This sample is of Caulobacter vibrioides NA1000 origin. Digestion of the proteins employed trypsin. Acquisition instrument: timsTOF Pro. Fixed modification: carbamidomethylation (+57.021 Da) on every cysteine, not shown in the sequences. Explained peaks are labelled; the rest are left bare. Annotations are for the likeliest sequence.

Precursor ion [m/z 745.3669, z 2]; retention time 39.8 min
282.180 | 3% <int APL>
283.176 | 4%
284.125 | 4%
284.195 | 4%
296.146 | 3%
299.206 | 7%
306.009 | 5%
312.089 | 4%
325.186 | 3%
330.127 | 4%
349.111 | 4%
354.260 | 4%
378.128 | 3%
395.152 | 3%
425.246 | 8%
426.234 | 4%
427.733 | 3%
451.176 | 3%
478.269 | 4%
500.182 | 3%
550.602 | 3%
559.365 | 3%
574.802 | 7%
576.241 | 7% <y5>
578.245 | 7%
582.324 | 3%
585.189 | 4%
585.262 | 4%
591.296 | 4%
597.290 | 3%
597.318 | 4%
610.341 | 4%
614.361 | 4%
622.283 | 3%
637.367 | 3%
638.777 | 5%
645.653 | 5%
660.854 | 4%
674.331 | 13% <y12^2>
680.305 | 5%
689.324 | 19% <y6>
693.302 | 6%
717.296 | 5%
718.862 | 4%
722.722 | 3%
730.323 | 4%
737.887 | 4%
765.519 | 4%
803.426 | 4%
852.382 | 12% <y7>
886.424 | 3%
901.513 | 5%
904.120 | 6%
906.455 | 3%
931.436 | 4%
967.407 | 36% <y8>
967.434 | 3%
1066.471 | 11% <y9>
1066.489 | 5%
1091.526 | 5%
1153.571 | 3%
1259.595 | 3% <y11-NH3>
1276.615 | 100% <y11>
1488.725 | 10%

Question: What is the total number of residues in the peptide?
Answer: Residues: 14.

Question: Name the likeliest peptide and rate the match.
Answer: AAAPLVDYLDDNGR
Assignment confidence: 0.99

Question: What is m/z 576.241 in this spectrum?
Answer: What appears at m/z 576.241 is y5, namely the last 5 residues (DDNGR), charge 1+.

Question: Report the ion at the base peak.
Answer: m/z 1276.615 is labelled y11, which refers to the last 11 residues (PLVDYLDDNGR), charge 1+.

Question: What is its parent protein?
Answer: Methyltransferase (CCNA_01978, A0A0H3C980), residues 93 to 106.